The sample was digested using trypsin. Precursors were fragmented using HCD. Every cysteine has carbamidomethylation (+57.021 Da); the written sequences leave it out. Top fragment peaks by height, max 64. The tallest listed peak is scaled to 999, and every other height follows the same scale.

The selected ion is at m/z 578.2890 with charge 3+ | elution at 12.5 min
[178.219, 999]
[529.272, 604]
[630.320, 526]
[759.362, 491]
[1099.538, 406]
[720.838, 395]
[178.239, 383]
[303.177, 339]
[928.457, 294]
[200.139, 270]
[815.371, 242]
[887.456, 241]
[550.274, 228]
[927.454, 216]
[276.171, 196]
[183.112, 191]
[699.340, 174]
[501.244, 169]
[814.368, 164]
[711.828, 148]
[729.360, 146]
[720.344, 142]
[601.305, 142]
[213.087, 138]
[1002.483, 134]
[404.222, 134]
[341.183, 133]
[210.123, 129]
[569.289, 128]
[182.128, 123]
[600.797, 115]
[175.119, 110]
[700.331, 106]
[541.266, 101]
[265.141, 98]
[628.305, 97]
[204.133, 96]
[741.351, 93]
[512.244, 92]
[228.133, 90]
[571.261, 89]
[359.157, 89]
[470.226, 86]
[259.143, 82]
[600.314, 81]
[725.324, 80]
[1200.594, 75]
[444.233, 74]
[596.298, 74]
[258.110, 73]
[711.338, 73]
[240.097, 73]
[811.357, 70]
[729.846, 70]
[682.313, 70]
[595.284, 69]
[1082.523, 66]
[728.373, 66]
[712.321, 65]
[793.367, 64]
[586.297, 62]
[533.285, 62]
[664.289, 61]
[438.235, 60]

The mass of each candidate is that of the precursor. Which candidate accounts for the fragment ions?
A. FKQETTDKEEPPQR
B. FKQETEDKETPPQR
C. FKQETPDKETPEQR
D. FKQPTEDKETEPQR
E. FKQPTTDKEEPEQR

Choose C, FKQETPDKETPEQR. b and y ion matches: 9 for A, 9 for B, 14 for C, 12 for D and 7 for E.

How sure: confident, 99%
Matched peaks: 175.119 y1, 213.087 int(PD), 240.097 int(QE-H2O), 258.110 int(QE), 259.143 b2-NH3, 265.141 y4²⁺, 276.171 b2, 303.177 y2, 341.183 int(PDK), 359.157 int(QET), 444.233 y7²⁺, 470.226 int(PDKE), 512.244 y4-NH3, 529.272 y4, 541.266 y9-H2O²⁺, 550.274 y9²⁺, 600.797 y10²⁺, 630.320 y5, 720.344 y12-H2O²⁺, 720.838 y12-NH3²⁺, 741.351 y6-H2O, 759.362 y6, 887.456 y7, 1002.483 y8, 1082.523 y9-NH3, 1099.538 y9, 1200.594 y10